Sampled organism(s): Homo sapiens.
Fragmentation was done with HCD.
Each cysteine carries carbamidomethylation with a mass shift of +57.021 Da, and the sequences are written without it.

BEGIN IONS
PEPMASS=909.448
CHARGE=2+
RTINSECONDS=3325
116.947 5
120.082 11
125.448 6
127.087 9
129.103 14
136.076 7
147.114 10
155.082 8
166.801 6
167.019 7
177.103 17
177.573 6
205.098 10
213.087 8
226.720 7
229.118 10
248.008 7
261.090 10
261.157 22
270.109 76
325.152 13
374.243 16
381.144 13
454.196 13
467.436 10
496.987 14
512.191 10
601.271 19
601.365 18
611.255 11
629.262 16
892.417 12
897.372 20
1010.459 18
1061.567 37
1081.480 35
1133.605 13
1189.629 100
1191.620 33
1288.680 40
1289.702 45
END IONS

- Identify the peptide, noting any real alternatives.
  GPDMEVGATDLMNILNK
Reliability: confident, 99%

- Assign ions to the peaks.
  a2 (127.087), y1-H2O (129.103), y1 (147.114), b2 (155.082), int. PD (213.087), int. EV (229.118), int. ME (261.090), y2 (261.157), b3 (270.109), y3 (374.243), a6 (601.271), y5 (601.365), b6-H2O (611.255), b6 (629.262), y9 (1061.567), y11 (1189.629), y12 (1288.680)